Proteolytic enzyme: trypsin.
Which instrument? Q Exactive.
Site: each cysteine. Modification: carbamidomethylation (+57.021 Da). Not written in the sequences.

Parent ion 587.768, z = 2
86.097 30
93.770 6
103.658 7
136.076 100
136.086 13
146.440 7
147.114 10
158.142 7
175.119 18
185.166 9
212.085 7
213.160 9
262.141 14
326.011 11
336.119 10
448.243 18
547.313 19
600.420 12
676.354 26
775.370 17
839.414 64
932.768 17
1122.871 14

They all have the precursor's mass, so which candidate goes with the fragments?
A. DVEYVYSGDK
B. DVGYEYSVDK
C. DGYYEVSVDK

C; DGYYEVSVDK. Number of matched b and y ions: 2 for A, 3 for B and 7 for C.

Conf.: very high
Peak identities:
* 136.076 = Y immonium
* 147.114 = y1
* 262.141 = y2
* 336.119 = b3
* 448.243 = y4
* 547.313 = y5
* 676.354 = y6
* 839.414 = y7